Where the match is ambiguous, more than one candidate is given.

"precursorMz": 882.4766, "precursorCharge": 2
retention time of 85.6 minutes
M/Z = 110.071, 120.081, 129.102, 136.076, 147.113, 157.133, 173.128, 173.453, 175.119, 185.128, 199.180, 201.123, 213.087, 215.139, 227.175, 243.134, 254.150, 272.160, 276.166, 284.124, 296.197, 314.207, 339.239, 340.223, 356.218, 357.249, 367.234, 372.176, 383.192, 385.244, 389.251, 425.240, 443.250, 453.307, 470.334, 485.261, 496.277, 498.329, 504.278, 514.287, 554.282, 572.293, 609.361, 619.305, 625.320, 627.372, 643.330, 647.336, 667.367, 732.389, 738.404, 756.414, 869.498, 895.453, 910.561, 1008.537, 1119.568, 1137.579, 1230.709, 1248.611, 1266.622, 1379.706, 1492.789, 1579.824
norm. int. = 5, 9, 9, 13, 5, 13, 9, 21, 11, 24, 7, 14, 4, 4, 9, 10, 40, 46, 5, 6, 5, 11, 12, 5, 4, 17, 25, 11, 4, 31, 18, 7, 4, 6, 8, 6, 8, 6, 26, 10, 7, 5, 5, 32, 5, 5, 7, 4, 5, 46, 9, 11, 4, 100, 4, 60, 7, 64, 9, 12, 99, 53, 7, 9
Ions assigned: 895.453 [y7], 1266.622 [y10], 1137.579 [y9], 1008.537 [y8], 1379.706 [y11], 272.160 [b3], 732.389 [y6], 254.150 [b3-H2O], 619.305 [y5], 385.244 [b4], 504.278 [y4], 367.234 [b4-H2O], 185.128 [b2], 389.251 [y3], 357.249 [a4], 201.123 [internal SL], 136.076 [Imm-Y], 157.133 [a2], 1248.611 [y10-H2O], 756.414 [b7], 175.119 [y1], 372.176 [internal LEE], 314.207 [internal SLL], 243.134 [internal LE], 1579.824 [y13], 173.128 [internal SL-CO], 227.175 [internal LL], 738.404 [b7-H2O], 470.334 [a5], 1492.789 [y12], 199.180 [internal LL-CO], 1119.568 [y9-H2O], 498.329 [b5], 485.261 [internal LLEE], 296.197 [internal SLL-H2O], 276.166 [y2], 609.361 [b6-H2O], 627.372 [b6], 356.218 [internal LLE], 443.250 [internal SLLE], 215.139 [internal LT], 869.498 [b8]
First choice: IASLLEELYIDDLTR (prob. 99%)
PTMs: none
Theoretical neutral mass: 1762.9353 Da
Error: +1.9 ppm
Share of listed intensity explained: 85%
Cleavages seen: 13 of 14
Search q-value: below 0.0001
Protein: diguanylate cyclase (SMUL_1950, A0AA86ALU5)
Position in protein: 105-119
Taxon: Sulfurospirillum multivorans
Order not fixed by the main ion series: I1-A2

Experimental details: Organisms in this study: Sulfurospirillum multivorans and Sulfurospirillum cavolei NBRC 109482. Conditions of this sample: material: cells; extract: crude extract, short SDS gel cleanup. Protein cleavage by trypsin. Acquisition: HCD on Orbitrap Fusion.